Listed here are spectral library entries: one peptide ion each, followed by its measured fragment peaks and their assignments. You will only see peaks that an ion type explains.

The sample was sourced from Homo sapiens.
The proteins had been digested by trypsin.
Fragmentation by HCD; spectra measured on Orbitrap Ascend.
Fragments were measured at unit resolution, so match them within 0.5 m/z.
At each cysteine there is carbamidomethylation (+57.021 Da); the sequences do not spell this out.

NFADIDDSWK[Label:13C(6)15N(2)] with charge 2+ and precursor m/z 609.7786
[137.20,279] = y1-H2O
[159.07,245] = W immonium
[234.12,568] = a2
[245.09,149] = b2-NH3
[262.10,165] = b2
[316.09,172] = b3-NH3
[341.21,146] = y2
[428.17,229] = y3
[479.48,135] = y8++
[658.28,404] = y5
[771.41,143] = y6
[886.49,581] = y7
[957.55,1000] = y8
Probability: 99%

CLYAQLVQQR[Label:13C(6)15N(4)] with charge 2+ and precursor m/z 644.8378
[133.00,245] = a1
[136.06,312] = Y immonium
[246.08,872] = a2
[274.10,278] = b2
[437.19,271] = b3
[441.24,412] = y3
[540.33,178] = y4
[636.00,503] = precursor-H2O++
[653.42,542] = y5
[764.42,221] = y6-NH3
[781.52,618] = y6
[830.52,242] = b7-H2O
[848.51,492] = b7
[852.52,654] = y7
[1015.57,1000] = y8
Probability: 99%